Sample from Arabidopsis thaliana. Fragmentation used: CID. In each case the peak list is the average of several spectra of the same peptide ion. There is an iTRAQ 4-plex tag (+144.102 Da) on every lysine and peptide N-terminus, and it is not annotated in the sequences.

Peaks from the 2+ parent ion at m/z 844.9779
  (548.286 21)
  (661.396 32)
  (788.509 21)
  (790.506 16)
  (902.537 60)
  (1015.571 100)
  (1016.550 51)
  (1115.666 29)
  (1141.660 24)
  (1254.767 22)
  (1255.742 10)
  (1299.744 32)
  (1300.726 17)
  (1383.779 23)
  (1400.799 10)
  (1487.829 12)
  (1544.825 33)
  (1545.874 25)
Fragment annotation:
  548.286 y4
  661.396 y5
  902.537 y7
  1015.571 y8
  1299.744 y11
  1400.799 y12
  1487.829 y13
  1141.660 b10
  1254.767 b11
  1383.779 b12
  1300.726 y11 isotope
Putative peptide: GSTGQVLLQLLEMR
Chance of being right: 99%
Other possibilities: nothing close
Calculated mass: 1687.9413 Da
Share of listed intensity explained: 66%
Bond coverage: 9 of 13
Source protein: Small ribosomal subunit protein uS4c (rps4, P56799)
Residues: 77-90